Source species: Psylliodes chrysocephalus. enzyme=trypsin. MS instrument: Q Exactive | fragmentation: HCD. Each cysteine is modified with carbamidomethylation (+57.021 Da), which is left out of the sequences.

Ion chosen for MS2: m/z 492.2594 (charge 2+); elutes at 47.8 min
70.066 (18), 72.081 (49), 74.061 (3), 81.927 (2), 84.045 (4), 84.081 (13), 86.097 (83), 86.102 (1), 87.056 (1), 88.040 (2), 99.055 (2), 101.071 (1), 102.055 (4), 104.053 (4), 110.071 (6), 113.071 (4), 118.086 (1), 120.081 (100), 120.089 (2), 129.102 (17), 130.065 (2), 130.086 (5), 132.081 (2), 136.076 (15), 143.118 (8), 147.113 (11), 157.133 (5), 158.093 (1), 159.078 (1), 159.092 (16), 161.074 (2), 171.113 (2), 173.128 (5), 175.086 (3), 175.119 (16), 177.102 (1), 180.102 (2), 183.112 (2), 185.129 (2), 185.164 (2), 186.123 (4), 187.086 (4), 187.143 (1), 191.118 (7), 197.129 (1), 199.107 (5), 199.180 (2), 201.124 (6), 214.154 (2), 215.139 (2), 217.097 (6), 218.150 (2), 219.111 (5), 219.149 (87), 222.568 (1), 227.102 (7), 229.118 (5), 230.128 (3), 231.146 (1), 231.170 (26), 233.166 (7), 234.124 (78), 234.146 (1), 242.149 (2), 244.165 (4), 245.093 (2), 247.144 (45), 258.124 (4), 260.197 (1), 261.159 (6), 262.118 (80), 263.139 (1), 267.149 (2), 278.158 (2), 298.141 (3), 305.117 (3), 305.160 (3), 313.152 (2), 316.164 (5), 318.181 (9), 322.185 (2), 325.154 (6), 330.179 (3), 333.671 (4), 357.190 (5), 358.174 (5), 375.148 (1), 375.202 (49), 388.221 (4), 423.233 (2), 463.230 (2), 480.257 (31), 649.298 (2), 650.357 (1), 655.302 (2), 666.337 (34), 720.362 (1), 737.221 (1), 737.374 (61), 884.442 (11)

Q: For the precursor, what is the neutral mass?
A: 982.504 Da, obtained as 2 × (m/z − 1.00728).

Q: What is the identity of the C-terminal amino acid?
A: Arginine [R].

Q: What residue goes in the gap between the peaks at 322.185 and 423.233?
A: Peak-to-peak difference 101.048; matches threonine (T), residue mass 101.048.

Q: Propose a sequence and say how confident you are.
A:
- VFAWGTFR, probability 0.99

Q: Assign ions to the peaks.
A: 175.119 is y1; 322.185 is y2; 423.233 is y3; 480.257 is y4; 666.337 is y5; 333.671 is y5^2+; 737.374 is y6; 884.442 is y7; 247.144 is b2; 318.181 is b3; 158.093 is y1-NH3; 305.160 is y2-NH3; 463.230 is y4-NH3; 219.149 is a2; 159.078 is int(GT); 191.118 is int(FA-CO); 219.111 is int(FA); 230.128 is int(AW-CO); 258.124 is int(AW); 72.081 is immonium V; 74.061 is immonium T; 120.081 is immonium F; 159.092 is immonium W

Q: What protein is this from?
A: RCC1-like domain-containing protein (PSYICH_LOCUS2684, A0A9P0CKC7), residues 146 to 153.

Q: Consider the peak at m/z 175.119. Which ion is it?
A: At m/z 175.119: y1, corresponding to the last residue (R), charge 1+.

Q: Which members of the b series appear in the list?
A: b2 and b3.